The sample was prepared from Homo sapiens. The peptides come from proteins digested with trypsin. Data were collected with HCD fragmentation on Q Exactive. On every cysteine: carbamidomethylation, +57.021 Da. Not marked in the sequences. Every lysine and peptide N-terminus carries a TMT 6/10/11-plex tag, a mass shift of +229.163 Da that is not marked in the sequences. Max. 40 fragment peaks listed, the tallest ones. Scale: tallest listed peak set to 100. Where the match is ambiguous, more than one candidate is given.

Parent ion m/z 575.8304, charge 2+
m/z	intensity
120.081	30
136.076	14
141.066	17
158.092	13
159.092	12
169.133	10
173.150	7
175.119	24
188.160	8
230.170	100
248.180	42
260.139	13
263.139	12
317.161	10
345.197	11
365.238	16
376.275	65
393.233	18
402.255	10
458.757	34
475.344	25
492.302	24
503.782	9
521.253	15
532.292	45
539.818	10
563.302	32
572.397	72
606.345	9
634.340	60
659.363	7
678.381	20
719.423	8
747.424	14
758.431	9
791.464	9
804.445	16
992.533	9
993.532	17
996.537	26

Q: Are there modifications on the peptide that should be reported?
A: Negative.

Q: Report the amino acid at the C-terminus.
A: Residue: arginine (R).

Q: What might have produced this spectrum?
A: {"YVWLQGR": "99%"}

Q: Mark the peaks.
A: intact tag at 230.170 | y1 at 175.119 | b2 at 492.302 | b3 at 678.381 | b1 at 393.233 | a1 at 365.238 | imm Y at 136.076 | y1-17 at 158.092 | imm W at 159.092 | b4 at 791.464 | y6 at 758.431 | y5 at 659.363

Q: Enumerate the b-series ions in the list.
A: b1, b2, b3 and b4.

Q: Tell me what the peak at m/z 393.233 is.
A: m/z 393.233 represents b1, namely the first residue (Y), charge 1+.